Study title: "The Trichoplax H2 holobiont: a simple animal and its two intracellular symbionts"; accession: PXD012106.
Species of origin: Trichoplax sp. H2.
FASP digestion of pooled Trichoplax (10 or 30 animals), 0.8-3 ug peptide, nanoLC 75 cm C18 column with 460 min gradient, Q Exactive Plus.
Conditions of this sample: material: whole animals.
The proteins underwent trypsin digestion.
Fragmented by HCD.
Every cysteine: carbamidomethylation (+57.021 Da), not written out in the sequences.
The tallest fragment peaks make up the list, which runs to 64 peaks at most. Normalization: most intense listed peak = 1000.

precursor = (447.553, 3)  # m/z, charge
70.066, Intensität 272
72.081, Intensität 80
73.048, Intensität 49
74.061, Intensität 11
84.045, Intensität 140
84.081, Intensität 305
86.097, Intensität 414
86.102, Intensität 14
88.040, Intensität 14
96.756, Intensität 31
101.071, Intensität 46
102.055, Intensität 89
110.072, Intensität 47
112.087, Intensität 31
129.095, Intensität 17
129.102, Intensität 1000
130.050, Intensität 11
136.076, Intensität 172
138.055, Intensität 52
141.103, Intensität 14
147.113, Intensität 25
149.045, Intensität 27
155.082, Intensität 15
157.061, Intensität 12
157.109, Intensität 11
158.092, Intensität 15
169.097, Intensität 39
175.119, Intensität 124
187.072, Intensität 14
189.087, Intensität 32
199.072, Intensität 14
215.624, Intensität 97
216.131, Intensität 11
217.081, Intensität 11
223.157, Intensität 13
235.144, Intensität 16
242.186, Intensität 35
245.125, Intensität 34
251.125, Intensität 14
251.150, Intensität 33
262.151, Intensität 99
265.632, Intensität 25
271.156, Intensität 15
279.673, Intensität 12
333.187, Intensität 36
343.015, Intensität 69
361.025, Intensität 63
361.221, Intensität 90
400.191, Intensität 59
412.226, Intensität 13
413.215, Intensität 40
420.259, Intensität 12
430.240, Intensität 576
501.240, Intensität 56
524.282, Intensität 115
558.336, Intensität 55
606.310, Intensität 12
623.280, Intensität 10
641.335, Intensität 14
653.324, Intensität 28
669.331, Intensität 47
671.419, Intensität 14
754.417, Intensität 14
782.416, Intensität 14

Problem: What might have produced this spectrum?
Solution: SKGEQASEYVSR (prob. 0.99)

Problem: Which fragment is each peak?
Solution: imm V (72.081), imm E-18 (84.045), imm K-17 (84.081), imm Q (101.071), imm E (102.055), imm R-17 (112.087), imm Y (136.076), y1-18 (157.109), y1-17 (158.092), y1 (175.119), b2 (216.131), y2-17 (245.125), y2 (262.151), b5(2+) (265.632), y3 (361.221), y4 (524.282), y5 (653.324)